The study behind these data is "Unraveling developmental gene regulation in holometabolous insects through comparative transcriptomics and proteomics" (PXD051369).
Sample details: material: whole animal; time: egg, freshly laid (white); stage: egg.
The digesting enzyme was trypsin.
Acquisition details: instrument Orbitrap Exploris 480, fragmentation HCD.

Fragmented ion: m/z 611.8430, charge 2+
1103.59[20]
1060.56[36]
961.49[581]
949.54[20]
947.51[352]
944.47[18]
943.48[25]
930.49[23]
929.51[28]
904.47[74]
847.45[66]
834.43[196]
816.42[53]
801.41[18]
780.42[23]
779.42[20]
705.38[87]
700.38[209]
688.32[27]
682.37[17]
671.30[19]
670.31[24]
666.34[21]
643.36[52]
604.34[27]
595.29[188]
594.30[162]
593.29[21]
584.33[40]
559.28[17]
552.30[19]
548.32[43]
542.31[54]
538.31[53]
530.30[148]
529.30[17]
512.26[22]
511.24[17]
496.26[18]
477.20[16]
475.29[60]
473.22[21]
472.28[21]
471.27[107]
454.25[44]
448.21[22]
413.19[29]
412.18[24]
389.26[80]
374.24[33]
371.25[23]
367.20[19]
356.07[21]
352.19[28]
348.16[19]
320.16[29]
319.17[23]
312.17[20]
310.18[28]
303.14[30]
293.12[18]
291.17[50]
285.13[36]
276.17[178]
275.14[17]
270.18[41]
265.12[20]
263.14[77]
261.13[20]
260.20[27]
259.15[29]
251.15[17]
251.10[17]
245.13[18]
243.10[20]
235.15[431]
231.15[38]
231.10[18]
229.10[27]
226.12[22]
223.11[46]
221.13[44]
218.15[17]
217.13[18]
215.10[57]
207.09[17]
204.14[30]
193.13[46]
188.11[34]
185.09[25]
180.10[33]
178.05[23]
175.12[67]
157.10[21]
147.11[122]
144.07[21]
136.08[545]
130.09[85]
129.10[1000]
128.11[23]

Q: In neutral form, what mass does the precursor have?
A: Neutral mass: 1221.671 Da; formula: (m/z − 1.00728) × 2.

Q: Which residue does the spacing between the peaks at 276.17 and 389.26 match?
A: With a residue mass of 113.08, leucine or isoleucine (L/I) matches the gap of 113.09.

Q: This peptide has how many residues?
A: Number of residues: 10.

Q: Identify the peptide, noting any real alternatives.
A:
1. FKIETETNLK [99%]

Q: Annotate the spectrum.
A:
mz,ion
147.11,y1
260.20,y2
374.24,y3
475.29,y4
604.34,y5
705.38,y6
834.43,y7
947.51,y8
538.31,y9^2+
276.17,b2
389.26,b3
310.18,b5^2+
129.10,y1-H2O
130.09,y1-NH3
816.42,y7-H2O
929.51,y8-H2O
930.49,y8-NH3
259.15,b2-NH3
371.25,b3-H2O
472.28,internal KIET
Likely also present: YVGGFGTAPQAR (2+, m/z 612.32): y1 175.12, b2 263.14, b3 320.16, y4 471.27, y5 542.31, y6 643.36, y7 700.38, y8 847.45, y9 904.47, y10 961.49, y11 1060.56